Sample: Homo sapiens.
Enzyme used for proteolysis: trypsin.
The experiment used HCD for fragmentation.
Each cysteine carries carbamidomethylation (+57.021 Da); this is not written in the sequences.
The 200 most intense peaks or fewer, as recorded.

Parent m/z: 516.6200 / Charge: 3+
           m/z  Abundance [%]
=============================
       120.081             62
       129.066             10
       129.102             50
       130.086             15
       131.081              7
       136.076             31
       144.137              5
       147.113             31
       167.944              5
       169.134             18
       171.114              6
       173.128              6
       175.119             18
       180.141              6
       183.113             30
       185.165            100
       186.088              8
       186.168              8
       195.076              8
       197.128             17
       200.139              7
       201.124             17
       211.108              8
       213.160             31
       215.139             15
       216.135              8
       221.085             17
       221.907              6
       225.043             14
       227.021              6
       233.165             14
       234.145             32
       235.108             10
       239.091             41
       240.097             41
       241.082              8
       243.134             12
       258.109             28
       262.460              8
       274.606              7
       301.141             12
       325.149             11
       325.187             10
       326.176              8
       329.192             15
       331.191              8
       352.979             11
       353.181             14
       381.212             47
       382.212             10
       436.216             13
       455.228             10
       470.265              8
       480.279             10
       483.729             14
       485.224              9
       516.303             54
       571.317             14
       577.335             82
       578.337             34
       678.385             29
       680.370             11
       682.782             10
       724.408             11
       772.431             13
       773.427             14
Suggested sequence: VLEQLTGQTPVFSK as its M+1 isotope
Match probability: 90%
Theoretical neutral mass: 1545.8403 Da | Intensity explained: 57% | Backbone bonds with an ion: 9 of 13 | Species: Homo sapiens | Measured neutral mass: 1546.838 Da (M+1 peak) | Order taken from the database: E3-Q4, L5-Q8
Identified fragments:
imm F: 120.081
y1-H2O: 129.102
y1-NH3: 130.086
y1: 147.113
int PV-CO: 169.134
a2: 185.165
int GQ: 186.088
a2 isotope: 186.168
int PV: 197.128
b2: 213.160
int LT: 215.139
y2-H2O: 216.135
y2: 234.145
int FS: 235.108
int EQ-H2O: 240.097
int LE: 243.134
int EQ: 258.109
y3: 381.212
y3 isotope: 382.212
b4: 470.265
y4: 480.279
y5: 577.335
y5 isotope: 578.337
y6: 678.385
y13++: 724.408